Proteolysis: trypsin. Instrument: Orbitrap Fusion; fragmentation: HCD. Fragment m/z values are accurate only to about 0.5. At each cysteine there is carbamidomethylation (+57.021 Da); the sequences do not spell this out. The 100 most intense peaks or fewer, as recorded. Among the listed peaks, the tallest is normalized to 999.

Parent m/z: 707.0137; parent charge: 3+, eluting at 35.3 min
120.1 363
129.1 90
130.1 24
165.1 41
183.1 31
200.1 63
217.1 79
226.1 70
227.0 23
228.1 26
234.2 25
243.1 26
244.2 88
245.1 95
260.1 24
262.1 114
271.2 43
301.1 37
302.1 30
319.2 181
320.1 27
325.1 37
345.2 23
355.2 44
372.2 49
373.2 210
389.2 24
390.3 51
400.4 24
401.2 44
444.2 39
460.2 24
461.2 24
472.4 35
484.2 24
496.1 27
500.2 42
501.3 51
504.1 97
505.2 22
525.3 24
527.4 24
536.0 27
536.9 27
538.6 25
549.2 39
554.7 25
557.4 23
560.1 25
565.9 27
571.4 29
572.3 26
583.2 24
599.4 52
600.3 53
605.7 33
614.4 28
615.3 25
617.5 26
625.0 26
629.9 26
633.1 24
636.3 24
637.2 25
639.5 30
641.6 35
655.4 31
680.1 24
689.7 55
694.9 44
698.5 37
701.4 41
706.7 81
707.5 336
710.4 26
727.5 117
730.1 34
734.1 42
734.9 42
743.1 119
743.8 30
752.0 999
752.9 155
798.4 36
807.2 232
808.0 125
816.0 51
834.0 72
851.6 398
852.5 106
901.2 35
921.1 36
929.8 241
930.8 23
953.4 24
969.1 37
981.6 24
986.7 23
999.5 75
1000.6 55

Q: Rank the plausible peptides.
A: FNGVAQPQYDGNTPERTPK (prob. 0.99)

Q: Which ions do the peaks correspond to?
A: Imm-F (120.1), y1-18 (129.1), a2 (234.2), y2 (244.2), b2-17 (245.1), b2 (262.1), b3-18 (301.1), b3 (319.2), y3 (345.2), b4-17 (401.2), y4 (501.3), y6 (727.5), y13-18^2+ (743.1), y13^2+ (752.0), y15^2+ (851.6), y17^2+ or b17-18^2+ (929.8), y9 (999.5), y9 isotope (1000.6)

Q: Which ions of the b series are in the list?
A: b2 and b3.

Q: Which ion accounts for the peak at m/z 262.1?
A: m/z 262.1, ion b2, the first 2 residues (FN), charge 1+.

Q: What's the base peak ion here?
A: At m/z 752.0 the ion is y13^2+, which denotes the last 13 residues (PQYDGNTPERTPK), charge 2+.